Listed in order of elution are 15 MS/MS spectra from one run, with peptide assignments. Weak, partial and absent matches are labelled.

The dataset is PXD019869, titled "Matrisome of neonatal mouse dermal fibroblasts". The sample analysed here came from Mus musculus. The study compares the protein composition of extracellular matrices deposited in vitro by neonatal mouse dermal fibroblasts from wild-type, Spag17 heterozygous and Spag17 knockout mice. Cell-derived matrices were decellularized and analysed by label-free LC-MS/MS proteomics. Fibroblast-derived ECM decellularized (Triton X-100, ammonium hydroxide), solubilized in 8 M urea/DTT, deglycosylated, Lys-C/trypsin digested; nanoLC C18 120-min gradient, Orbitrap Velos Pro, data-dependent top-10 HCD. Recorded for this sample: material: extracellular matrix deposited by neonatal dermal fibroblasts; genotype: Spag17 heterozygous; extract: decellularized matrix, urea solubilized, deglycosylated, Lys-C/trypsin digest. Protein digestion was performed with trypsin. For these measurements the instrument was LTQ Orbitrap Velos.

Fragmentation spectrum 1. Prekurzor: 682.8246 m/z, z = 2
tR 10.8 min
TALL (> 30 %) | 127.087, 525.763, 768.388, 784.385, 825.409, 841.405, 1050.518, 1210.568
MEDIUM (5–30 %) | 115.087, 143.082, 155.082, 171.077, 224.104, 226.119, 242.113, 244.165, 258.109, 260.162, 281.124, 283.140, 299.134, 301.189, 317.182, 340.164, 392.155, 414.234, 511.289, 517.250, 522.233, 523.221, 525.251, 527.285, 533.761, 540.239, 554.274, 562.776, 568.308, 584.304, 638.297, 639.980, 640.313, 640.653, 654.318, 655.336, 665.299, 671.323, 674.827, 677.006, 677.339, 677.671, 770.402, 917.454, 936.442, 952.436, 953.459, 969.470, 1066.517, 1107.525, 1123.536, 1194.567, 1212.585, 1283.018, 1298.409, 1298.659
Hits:
1. GPSGP(ox)QGP(ox)SGPP(ox)GPK (tentative)
2. GPSGP(ox)QGPSGP(ox)P(ox)GPK (speculative)
Too few site-determining ions to place the modification firmly.
Peak annotations (top candidate): y9+ = 825.409, y8+ = 768.388, a2+ = 127.087, y13+ = 1210.568, y11+ = 1066.517, int. GP(ox)-CO = 143.082, b2+ = 155.082, y11++ = 533.761, int. GP(ox) = 171.077, y4+ = 414.234, y5+ = 511.289, y14++ = 654.318, y6+ = 568.308, b3-H2O+ = 224.104, b4-H2O+ = 281.124, b3+ = 242.113, y10-NH3+ = 936.442, y7+ = 655.336, y11-NH3++ = 525.251, y12+ = 1123.536, y2+ = 244.165, y10+ = 953.459, int. SGP(ox) = 258.109, b4+ = 299.134, b6-NH3+ = 523.221, b6+ = 540.239, y3+ = 301.189, b6-H2O+ = 522.233

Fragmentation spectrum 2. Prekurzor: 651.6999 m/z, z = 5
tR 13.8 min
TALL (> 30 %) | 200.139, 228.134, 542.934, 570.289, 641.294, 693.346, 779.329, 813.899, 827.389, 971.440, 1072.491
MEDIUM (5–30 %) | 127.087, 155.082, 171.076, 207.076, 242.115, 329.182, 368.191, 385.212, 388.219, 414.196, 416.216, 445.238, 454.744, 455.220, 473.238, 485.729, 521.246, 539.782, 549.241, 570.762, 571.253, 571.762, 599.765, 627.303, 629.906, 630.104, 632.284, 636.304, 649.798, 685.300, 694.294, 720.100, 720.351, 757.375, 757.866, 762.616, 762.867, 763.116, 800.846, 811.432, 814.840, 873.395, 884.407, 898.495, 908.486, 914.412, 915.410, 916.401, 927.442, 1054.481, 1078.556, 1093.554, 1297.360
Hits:
1. DGSP(ox)GGKGDRGENGSP(ox)GAP(ox)GAP(ox)GHP(ox)GPP(ox)GPVGPSGK (speculative)
2. DGSP(ox)GGKGDRGENGSP(ox)GAP(ox)GAP(ox)GHP(ox)GPPGP(ox)VGPSGK (speculative)
Too few site-determining ions to place the modification firmly.
Peak annotations (top candidate): y18+++ = 542.934, y18++ = 813.899, b17++ = 779.329, y15++ = 693.346, y12+ = 1078.556, b15-H2O++ = 685.300, int. P(ox)GAP(ox)GH = 549.241, b18++ = 814.840, y10++ = 454.744, y16-NH3++ = 720.351, b15++ = 694.294, y17++ = 757.375, y12++ = 539.782, y5+ = 445.238, int. P(ox)GA = 242.115, y10+ = 908.486, y9+ = 811.432, y24-H2O++ = 1054.481, y4+ = 388.219

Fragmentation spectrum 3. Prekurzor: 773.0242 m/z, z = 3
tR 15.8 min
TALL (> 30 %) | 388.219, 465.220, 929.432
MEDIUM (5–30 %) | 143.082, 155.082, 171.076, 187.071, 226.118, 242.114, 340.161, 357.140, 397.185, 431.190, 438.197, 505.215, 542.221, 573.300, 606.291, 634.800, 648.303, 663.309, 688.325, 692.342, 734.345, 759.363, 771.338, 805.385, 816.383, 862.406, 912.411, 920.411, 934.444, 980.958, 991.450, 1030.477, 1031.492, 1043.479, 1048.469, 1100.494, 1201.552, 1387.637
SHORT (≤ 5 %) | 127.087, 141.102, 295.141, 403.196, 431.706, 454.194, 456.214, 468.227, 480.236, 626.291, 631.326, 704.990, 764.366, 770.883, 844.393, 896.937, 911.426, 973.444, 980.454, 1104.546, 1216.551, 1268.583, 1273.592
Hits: no peptide assigned

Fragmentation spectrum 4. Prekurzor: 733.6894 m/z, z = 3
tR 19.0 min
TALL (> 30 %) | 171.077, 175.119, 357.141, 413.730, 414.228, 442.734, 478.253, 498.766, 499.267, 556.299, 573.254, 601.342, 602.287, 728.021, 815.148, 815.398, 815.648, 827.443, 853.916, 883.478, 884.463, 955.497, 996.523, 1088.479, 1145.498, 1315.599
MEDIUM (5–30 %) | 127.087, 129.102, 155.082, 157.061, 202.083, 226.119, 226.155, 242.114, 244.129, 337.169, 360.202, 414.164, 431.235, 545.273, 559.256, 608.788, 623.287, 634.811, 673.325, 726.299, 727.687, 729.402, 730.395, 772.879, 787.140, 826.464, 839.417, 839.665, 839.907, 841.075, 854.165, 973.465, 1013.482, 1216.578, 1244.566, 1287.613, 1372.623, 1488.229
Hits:
1. GGP(ox)GSRGFP(ox)GADGVAGPKGPSGER (speculative)
Peak annotations: y9+ = 884.463, y10+ = 955.497, y6+ = 602.287, y8+ = 827.443, y9++ = 442.734, y10++ = 478.253, y8++ = 414.228, b12+ = 1088.479, y1+ = 175.119, b13+ = 1145.498, y12++ = 556.299, b13++ = 573.254, int. GP(ox) = 171.077, int. P(ox)GAD = 357.141, precursor-NH3+++ = 728.021, b15+ = 1315.599, b16+ = 1372.623, precursor-H2O+++ = 727.687, int. PK = 226.155, b14+ = 1244.566, int. P(ox)GA = 242.114, y5+ = 545.273, a14+ = 1216.578, int. GP = 155.082, y7+ = 730.395, int. GP-CO = 127.087, int. AGP = 226.119, int. P(ox)GADG = 414.164, b11+ = 973.465, a15+ = 1287.613

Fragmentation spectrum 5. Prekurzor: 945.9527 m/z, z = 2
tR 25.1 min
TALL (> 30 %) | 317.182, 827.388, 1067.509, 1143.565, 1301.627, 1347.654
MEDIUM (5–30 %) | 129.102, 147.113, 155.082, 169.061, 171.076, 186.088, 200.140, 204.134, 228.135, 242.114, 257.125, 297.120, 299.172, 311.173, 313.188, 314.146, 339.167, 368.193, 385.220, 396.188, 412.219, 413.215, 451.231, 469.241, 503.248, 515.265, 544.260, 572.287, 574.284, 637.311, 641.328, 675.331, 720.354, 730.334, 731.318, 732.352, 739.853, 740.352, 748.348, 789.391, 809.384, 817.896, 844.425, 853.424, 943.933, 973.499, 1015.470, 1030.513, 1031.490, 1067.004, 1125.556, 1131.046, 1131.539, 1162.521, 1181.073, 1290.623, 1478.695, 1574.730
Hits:
1. GQAGVMGFP(ox)GP(ox)KGTAGEP(ox)GK (fair)
Peak annotations: y12+ = 1143.565, y3+ = 317.182, y14+ = 1347.654, y15+ = 1478.695, y8+ = 732.352, b2+ = 186.088, a5+ = 385.220, int. P(ox)GP(ox)K = 412.219, b5+ = 413.215, int. AGV = 228.135, b17+ = 1574.730, y12++ = 572.287, y1-H2O+ = 129.102, b4+ = 314.146, y13+ = 1290.623, int. P(ox)G = 171.076, y2+ = 204.134, y5+ = 503.248, y10+ = 973.499, y11+ = 1030.513, b3+ = 257.125, b8-H2O+ = 730.334, b8+ = 748.348, b4-NH3+ = 297.120, b5-NH3+ = 396.188, y15++ iso1 = 740.352, y18++ = 853.424, y15++ = 739.853, y12-H2O+ = 1125.556, y3-H2O+ = 299.172, y17-NH3++ = 809.384, y16++ = 789.391, y1+ = 147.113, y7+ = 675.331, y13-NH3++ = 637.311, y17++ = 817.896, y6+ = 574.284, b6+ = 544.260, b8-NH3+ = 731.318, a8+ = 720.354, b2-NH3+ = 169.061, int. P(ox)GP(ox)KG = 469.241

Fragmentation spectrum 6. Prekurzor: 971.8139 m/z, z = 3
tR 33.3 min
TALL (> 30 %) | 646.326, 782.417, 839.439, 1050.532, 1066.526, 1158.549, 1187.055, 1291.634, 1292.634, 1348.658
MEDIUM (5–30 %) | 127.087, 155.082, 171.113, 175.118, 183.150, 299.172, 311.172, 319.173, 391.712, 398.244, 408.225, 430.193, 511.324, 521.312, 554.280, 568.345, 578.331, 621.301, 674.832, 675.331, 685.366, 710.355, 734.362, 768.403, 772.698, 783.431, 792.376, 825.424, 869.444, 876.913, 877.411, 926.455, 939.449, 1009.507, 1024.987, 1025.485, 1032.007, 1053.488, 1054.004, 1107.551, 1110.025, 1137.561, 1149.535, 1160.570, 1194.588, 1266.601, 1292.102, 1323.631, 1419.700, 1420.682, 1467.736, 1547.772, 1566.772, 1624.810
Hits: no peptide assigned

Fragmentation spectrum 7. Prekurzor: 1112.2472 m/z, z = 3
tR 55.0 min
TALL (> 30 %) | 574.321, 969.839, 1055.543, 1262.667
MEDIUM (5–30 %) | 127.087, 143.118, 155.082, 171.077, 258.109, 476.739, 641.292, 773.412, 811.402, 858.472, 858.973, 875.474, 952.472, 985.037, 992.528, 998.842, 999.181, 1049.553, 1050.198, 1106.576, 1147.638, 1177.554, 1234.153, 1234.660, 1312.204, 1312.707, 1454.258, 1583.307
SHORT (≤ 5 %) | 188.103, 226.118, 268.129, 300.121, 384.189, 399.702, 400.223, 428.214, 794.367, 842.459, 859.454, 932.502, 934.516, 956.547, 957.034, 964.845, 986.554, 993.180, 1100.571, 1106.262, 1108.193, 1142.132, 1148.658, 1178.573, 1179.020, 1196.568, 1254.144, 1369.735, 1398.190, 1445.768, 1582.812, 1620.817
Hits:
1. GLP(ox)GSP(ox)GNVGPSGKEGPVGLP(ox)GIDGRP(ox)GPIGPAGPR (speculative)
Peak annotations: y34+++ = 1055.543, y13+ = 1262.667, y12++ = 574.321, y16++ = 773.412, y31++ = 1454.258, y26++ iso1 = 1234.660, y21++ = 985.037, y22++ = 1049.553, precursor-NH3+++ = 1106.576, int. P(ox)GS = 258.109, y34++ iso1 = 1583.307, y28++ iso1 = 1312.707, y26++ = 1234.153, y12+ = 1147.638, y18++ iso1 = 858.973, a2+ = 143.118, y18++ = 858.472, b9+ = 811.402, y28++ = 1312.204, a5+ = 400.223, y10+ = 934.516, y34++ = 1582.812, int. P(ox)GP = 268.129, b5+ = 428.214, int. P(ox)GNV = 384.189, y24++ = 1142.132, y27-NH3++ = 1254.144, y31-NH3++ = 1445.768, b9-NH3+ = 794.367, int. GPA = 226.118

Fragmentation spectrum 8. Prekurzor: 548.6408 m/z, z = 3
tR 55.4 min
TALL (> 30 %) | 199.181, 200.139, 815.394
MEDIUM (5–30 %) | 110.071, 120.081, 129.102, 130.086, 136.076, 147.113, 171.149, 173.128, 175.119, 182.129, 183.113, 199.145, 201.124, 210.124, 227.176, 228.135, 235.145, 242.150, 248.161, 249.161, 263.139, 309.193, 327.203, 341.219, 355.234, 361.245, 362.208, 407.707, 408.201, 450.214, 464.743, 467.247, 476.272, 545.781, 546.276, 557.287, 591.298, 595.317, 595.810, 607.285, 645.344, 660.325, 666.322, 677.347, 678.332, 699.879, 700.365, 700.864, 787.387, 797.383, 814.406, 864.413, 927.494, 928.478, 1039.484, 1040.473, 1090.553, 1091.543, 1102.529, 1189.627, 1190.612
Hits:
1. LLQVVYLHSN(deam)N(deam)ITK (firm)
Molecular formula: C75H122N18O23
Theoretical neutral mass: 1642.8930 Da
From protein: Biglycan (Bgn, P28653)
Organism: Mus musculus
Order not fixed by the main ion series: none
Peak annotations: a2+ = 199.181, y7+ = 815.394, int. QV-CO = 200.139, y2+ = 248.161, immonium Y = 136.076, b2+ = 227.176, y6+ = 678.332, y9+ = 1091.543, int. LQ = 242.150, y12-NH3++ = 700.864, y1+ = 147.113, y12-H2O++ = 700.365, int. QV = 228.135, y1-H2O+ = 129.102, y8+ = 928.478, y10+ = 1190.612, y9++ = 546.276, y10++ = 595.810, immonium H = 110.071, y7++ = 408.201, y1-NH3+ = 130.086, int. QVV = 327.203, y3+ = 361.245, int. VV = 199.145, int. VV-CO = 171.149, b3+ = 355.234, y4+ = 476.272, y11++ = 645.344, y8++ = 464.743, int. VY = 263.139, int. LQV = 341.219, y5+ = 591.298, y6-H2O+ = 660.325, y7-H2O+ = 797.383, int. VVY = 362.208, int. VY-CO = 235.145

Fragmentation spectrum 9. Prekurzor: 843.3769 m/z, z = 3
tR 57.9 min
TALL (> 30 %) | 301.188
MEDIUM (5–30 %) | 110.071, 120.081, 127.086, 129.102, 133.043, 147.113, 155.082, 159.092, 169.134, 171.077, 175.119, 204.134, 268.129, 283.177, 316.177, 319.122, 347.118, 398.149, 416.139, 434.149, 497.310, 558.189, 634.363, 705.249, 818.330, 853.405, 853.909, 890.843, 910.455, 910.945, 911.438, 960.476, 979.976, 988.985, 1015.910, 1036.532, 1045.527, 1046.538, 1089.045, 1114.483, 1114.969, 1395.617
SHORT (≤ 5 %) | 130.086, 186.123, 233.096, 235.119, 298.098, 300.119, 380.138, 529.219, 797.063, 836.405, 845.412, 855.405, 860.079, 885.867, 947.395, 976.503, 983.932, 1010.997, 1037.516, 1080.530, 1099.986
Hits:
1. MEHC(cam)FLKWDEDEC(cam)IHPVPGK as its M+1 isotope (firm)
Molecular formula: C111H163N29O33S3
Theoretical neutral mass: 2526.1130 Da
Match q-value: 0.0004
From protein: Fibrillin-2 (Fbn2, Q61555)
Organism: Mus musculus
Order not fixed by the main ion series: M1-H3, K7-W8, D9-D11, E12-C13, P16-V17
Peak annotations: y3+ = 301.188, immonium H = 110.071, y2+ = 204.134, y1-H2O+ = 129.102, y5+ = 497.310, b6+ = 818.330, b3+ = 398.149, y1+ = 147.113, b15++ = 1015.910, immonium W = 159.092, y3-H2O+ = 283.177, int. PG = 155.082, b5+ = 705.249, b8-H2O+ = 1114.483, b4+ = 558.189, int. PG-CO = 127.086, immonium F = 120.081, y6+ = 634.363, b13++ = 890.843, y9+ = 1036.532, y12+ = 1395.617, immonium C(cam) = 133.043, y2-H2O+ = 186.123, int. HP = 235.119, y14++ = 855.405, b14++ = 947.395, a2+ = 233.096, y1-NH3+ = 130.086, b3-H2O+ = 380.138, int. HC(cam) = 298.098

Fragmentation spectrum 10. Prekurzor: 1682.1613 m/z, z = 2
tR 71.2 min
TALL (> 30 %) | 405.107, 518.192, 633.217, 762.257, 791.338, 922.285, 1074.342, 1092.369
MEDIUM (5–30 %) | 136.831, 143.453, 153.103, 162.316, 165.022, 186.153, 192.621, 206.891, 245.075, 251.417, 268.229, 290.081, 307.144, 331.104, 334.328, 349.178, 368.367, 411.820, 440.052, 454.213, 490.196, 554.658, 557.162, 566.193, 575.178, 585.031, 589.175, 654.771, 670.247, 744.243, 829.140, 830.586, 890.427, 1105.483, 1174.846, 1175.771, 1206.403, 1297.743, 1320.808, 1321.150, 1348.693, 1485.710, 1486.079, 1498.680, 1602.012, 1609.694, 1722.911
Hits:
1. C(cam)EDIDEC(cam)STIPGVC(cam)DGGEC(cam)TNTVSSYFC(cam)K as its M+3 isotope (good)
Molecular formula: C134H206N36O55S5
Theoretical neutral mass: 3359.3033 Da
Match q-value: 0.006
From protein: Fibrillin-1 (Fbn1, Q61554)
Organism: Mus musculus
Order not fixed by the main ion series: C1-E2, S8-V23, S24-Y26, C28-K29
Peak annotations: b3+ = 405.107, y6+ = 791.338, b5+ = 633.217, b6+ = 762.257, b4+ = 518.192, b7+ = 922.285, b9-H2O+ = 1092.369, y2+ = 307.144, b2+ = 290.081, a4+ = 490.196, y3+ = 454.213, b6-H2O+ = 744.243, int. ED = 245.075

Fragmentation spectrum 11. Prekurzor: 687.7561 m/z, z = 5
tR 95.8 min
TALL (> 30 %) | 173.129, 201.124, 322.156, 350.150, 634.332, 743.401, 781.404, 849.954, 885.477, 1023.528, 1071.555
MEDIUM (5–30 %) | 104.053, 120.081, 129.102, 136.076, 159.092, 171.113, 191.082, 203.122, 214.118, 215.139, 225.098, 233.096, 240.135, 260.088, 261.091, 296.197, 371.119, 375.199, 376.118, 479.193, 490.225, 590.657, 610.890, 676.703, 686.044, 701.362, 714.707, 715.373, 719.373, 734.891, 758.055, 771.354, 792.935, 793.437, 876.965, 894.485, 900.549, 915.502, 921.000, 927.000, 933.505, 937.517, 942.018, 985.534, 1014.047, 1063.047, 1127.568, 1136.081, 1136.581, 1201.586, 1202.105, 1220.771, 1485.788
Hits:
1. LGLSFNSITVMEN(deam)GSLANVPHLRELHLDNNK as its M+1 isotope (good)
Molecular formula: C149H241N43O48S
Theoretical neutral mass: 3432.7460 Da
From protein: Decorin (Dcn, P28654)
Organism: Mus musculus
Order not fixed by the main ion series: L1-G2, L3-S7, I8-T9, P20-L27, N29-K31
Peak annotations: y12++ = 743.401, y15++ = 885.477, int. LS-CO = 173.129, y14++ = 849.954, int. LS = 201.124, y19++ = 1071.555, y1-H2O+ = 129.102, y18++ = 1014.047, y16++ = 942.018, immonium M = 104.053, y20++ iso1 = 1136.581, int. ME = 261.091, int. ME-CO = 233.096, y13++ iso1 = 793.437, immonium F = 120.081, b9-H2O+ = 915.502, b7-H2O+ = 701.362, y12-NH3++ = 734.891, y15-NH3++ = 876.965, y19+++ = 714.707, y20++ = 1136.081, y3+ = 375.199, y13++ = 792.935, y15+++ = 590.657, b9+ = 933.505, y21++ = 1201.586, y12+ = 1485.788, y4+ = 490.225, y19-NH3++ = 1063.047, int. N(deam)GS = 260.088, int. IT = 215.139, y17++ = 985.534, y20-NH3++ = 1127.568, b2+ = 171.113, int. MEN(deam) = 376.118, b7+ = 719.373, int. NV = 214.118

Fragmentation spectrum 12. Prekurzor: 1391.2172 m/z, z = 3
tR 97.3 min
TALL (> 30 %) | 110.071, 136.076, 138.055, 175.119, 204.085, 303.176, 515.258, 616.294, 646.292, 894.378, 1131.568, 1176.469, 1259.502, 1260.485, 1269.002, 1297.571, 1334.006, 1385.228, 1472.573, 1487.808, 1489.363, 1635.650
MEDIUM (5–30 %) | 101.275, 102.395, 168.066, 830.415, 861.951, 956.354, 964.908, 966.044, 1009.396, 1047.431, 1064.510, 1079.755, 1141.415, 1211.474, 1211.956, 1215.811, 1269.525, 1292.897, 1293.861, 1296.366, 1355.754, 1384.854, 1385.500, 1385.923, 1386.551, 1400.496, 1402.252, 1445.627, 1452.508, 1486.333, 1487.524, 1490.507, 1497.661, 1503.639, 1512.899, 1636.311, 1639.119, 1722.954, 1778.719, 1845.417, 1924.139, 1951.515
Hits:
1. RC(cam)PYSC(cam)WMTTEYPSHYGEDMDMISYDYDFYMR as its M+2 isotope (good)
Molecular formula: C183H249N43O58S6
Theoretical neutral mass: 4168.6181 Da
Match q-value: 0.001
From protein: Dermatopontin (Dpt, Q9QZZ6)
Organism: Mus musculus
Order not fixed by the main ion series: R1-M8, T9-E11, P13-D21, M22-I23, S24-Y25, Y27-D28, F29-M31
Peak annotations: y4+ = 616.294, b12+ = 1635.650, immonium Y = 136.076, y9+ = 1259.502, y6+ = 894.378, b11+ = 1472.573, immonium H = 110.071, y1+ = 175.119, b21++ = 1334.006, precursor-NH3+++ = 1384.854, y11+ = 1503.639, b8+ = 1141.415, y7+ = 1009.396

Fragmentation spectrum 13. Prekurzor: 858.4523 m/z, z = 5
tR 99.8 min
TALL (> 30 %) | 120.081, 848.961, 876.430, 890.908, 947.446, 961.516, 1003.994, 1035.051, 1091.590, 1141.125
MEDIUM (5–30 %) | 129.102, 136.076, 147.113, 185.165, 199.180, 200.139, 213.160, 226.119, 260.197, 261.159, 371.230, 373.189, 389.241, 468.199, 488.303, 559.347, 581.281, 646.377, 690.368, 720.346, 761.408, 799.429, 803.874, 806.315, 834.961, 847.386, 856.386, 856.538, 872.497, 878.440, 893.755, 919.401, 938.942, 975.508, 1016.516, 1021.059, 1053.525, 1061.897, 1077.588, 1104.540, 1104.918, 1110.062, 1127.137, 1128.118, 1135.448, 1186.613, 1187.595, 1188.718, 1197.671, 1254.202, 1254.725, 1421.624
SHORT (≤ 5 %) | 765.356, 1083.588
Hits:
1. NIFQRPLGSRIEEGVPQFLVLISSGKSDDEVDDSAVELK as its M+1 isotope (firm)
Molecular formula: C188H304N50O64
Theoretical neutral mass: 4286.2070 Da
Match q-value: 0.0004
From protein: Collagen alpha-3(VI) chain (Col6a3, E9PWQ3)
Organism: Mus musculus
Order not fixed by the main ion series: N1-G14, P16-Q17, G25-K26, S27-D29
Peak annotations: b15++ = 848.961, b17++ = 961.516, b18++ = 1035.051, y8+ = 876.430, b19++ = 1091.590, y18++ = 947.446, b20++ = 1141.125, immonium F = 120.081, y17++ = 890.908, y19++ = 1003.994, b21++ = 1197.671, int. PQ = 226.119, y20++ = 1053.525, y2+ = 260.197, y13+ = 1421.624, y16++ = 847.386, y7+ = 761.408, y6+ = 646.377, y9+ = 975.508, b18+++ = 690.368, y3+ = 389.241, b29+++ = 1061.897, y1-H2O+ = 129.102, b22++ = 1254.202, y10+ = 1104.540, b14++ = 799.429, y21++ = 1110.062, y5+ = 559.347, int. LV-CO = 185.165, a2+ = 200.139, y1+ = 147.113, int. LV = 213.160, y4+ = 488.303, y3-H2O+ = 371.230, b30+++ = 1104.918, int. PQF = 373.189, y15++ = 803.874, int. IF = 261.159, y18-NH3++ = 938.942

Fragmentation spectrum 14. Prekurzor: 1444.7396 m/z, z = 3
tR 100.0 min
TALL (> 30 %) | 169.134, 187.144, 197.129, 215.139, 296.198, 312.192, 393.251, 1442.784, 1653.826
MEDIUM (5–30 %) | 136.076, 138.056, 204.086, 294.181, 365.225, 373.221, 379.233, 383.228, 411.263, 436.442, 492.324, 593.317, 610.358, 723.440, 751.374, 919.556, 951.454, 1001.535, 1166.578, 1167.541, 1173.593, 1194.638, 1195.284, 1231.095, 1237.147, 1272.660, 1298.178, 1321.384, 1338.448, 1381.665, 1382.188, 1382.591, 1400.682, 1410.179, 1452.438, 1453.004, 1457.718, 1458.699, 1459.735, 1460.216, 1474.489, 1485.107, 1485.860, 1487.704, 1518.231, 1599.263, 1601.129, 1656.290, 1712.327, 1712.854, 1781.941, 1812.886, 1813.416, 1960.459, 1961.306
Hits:
1. TLPVPVVSLN(deam)IYDVGPTTMHVQWQPVGGATGYTVSYQPTR as its M+2 isotope (fair)
2. TLPVPVVSLNIYDVGPTTMHVQWQPVGGATGYTVSYQPTR as its M+3 isotope (speculative)
The 1 Da shift has two readings: isotope or deamidation.
From protein: Collagen alpha-1(XII) chain (Col12a1, Q60847)
Organism: Mus musculus
Peak annotations (top candidate): b2-H2O+ = 197.129, y16+ = 1653.826, b2+ = 215.139, b3+ = 312.192, int. VPV = 296.198, a2+ = 187.144, b4-H2O+ = 393.251, y27++ = 1459.735, y14+ = 1457.718, b3-H2O+ = 294.181, y26++ = 1410.179, int. PVVS = 383.228, y3+ = 373.221, y33++ = 1812.886, y36++ = 1960.459, y6+ = 751.374, y21++ = 1166.578, b4+ = 411.263, y25++ = 1381.665, y13+ = 1400.682, b22-NH3++ = 1173.593, immonium Y = 136.076

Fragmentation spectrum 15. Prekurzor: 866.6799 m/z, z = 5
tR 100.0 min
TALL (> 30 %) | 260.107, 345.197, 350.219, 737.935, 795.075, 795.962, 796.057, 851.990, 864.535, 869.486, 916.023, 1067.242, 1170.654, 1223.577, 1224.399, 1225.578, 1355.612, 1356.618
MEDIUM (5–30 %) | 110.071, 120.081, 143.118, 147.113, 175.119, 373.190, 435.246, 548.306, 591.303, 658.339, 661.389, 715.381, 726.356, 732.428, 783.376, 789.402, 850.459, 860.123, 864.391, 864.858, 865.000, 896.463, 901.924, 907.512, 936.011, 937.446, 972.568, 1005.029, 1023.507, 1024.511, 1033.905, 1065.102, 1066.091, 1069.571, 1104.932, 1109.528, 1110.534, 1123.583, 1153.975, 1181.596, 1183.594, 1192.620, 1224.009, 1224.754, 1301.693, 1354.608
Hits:
1. LSDAGITPLFLTSQEDRQLINALQIN(deam)NTAVGHALVLPARR as its M+2 isotope (fair)
2. LSDAGITPLFLTSQEDRQLINALQINN(deam)TAVGHALVLPARR as its M+2 isotope (speculative)
Peak annotations (top candidate): y17++ = 916.023, y16++ = 851.990, y14++ = 737.935, y29+++ = 1067.242, y33+++ = 1224.009, b22++ = 1192.620, immonium F = 120.081, y18++ = 972.568, immonium H = 110.071, y17-NH3++ = 907.512, y31+++ = 1153.975, y20++ = 1065.102, y1+ = 175.119, y30+++ = 1104.932, b9-H2O+ = 850.459, b7+ = 658.339